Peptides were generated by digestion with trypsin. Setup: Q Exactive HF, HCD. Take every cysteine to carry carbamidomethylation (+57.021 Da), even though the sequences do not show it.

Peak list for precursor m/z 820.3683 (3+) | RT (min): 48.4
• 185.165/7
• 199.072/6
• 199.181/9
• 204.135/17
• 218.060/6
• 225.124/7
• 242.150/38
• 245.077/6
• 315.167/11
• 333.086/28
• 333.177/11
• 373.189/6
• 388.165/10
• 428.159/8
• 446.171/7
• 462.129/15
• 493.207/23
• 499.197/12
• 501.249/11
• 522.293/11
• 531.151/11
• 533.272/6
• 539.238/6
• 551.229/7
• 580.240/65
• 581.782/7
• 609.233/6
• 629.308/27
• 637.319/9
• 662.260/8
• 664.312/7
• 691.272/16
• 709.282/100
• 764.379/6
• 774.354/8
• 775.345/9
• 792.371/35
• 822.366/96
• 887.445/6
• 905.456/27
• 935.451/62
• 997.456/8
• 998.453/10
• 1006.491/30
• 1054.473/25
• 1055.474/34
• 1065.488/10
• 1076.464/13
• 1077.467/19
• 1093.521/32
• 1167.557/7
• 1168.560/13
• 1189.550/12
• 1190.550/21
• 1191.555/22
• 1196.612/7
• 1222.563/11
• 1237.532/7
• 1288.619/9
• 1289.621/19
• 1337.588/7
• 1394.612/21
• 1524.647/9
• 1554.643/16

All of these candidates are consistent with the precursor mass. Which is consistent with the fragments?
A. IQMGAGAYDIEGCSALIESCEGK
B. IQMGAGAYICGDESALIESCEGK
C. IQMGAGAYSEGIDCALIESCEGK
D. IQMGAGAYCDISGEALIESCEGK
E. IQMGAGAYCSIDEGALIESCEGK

Option B.

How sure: secure, 99%
Peak assignments:
y2 204.14
y3 333.18
y4 493.21
y5 580.24
y6 709.28
y7 822.37
y8 935.45
y9 1006.49
y10 1093.52
y11 1222.56
y12 1337.59
y13 1394.61
y14 1554.64
b2 242.15
b3 373.19
b5 501.25
b7 629.31
b8 792.37
b9 905.46
b10 1065.49
b12 1237.53
b15 1524.65
y3-18 315.17
y6-18 691.27
b2-17 225.12
b8-18 774.35
b8-17 775.35
b9-18 887.45
a8 764.38
int. CG 218.06
int. DE 245.08
int. CGD 333.09
int. QMGA 388.17
int. ICGD 446.17
int. CGDE 462.13